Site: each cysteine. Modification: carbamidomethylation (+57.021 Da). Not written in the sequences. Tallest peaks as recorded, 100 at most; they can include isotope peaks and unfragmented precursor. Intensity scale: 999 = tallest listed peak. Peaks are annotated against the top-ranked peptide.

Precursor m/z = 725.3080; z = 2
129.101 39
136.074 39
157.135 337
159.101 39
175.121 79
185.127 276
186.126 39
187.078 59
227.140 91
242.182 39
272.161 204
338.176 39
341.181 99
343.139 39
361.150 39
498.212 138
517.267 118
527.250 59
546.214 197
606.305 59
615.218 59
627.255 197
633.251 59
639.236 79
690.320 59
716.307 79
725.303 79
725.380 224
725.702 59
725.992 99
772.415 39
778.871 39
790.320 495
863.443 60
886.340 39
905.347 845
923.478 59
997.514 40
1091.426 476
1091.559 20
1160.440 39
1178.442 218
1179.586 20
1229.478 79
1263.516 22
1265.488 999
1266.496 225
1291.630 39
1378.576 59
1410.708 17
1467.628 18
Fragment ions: 175.121 y1; 498.212 y3; 627.255 y4; 790.320 y5; 905.347 y6; 1091.426 y7; 546.214 y7(2+); 1265.488 y9; 633.251 y9(2+); 1378.576 y10; 185.127 b2; 272.161 b3; 1160.440 y8-H2O; 341.181 b4-H2O; 157.135 a2; 716.307 precursor-H2O(2+); 343.139 internal SSW-H2O; 361.150 internal SSW; 136.074 immonium Y; 1266.496 y9 13C
Best match: ALSSWDYECYR
Confidence in the match: 0.99
PTMs: only the fixed ones
Molecular formula: C64H88N16O21S
Calculated monoisotopic mass: 1448.6031 Da
Error: -1.1 ppm
Bonds covered: 9 of 10
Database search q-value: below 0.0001
Measured neutral mass: 1448.601 Da
Order not shown by the fragments: C9-Y10

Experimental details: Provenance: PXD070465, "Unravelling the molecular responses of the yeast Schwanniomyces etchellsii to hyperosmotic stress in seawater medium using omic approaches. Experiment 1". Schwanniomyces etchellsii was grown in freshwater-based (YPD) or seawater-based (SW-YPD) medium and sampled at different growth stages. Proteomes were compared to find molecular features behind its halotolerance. The sample: organism: Schwanniomyces etchellsii; strain: CECT 11406; material: yeast cells. Peptides were produced with trypsin as the protease. The measurements were made on TripleTOF 6600+.